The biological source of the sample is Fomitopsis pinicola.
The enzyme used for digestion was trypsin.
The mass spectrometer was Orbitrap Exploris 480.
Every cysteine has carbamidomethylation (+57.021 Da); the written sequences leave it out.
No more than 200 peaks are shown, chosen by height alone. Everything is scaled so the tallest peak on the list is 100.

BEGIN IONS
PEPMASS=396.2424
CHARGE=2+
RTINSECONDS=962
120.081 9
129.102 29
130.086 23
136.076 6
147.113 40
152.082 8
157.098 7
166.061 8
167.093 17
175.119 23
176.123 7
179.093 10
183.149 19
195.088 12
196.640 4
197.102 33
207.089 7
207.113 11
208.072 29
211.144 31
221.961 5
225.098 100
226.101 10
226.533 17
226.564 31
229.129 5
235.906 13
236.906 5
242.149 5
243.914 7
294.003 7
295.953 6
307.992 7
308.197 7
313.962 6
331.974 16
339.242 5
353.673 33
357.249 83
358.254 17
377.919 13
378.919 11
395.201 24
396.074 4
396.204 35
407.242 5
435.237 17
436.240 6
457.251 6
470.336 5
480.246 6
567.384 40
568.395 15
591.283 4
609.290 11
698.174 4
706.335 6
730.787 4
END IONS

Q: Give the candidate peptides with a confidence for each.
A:
1) SHPLPIK (confidence 0.95)

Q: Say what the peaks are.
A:
y1 +K 147.113
y3 +PI 357.249
y4 +L 470.336
y5 +P 567.384
b2 +SH 225.098
b4 +PL 435.237
y1-H2O 129.102
y1-NH3 130.086
y3-H2O 339.242
b2-H2O 207.089
a2 197.102
a4 407.242
int. PL-CO 183.149
int. PL 211.144
int. PLP 308.197
b2 M+1 226.101
y3 M+1 358.254
b4 M+1 436.240

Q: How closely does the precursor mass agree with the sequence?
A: Taking 396.2423 as the calculated m/z, the error equals +0.2 ppm.

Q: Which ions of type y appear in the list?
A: y1, y3, y4 and y5.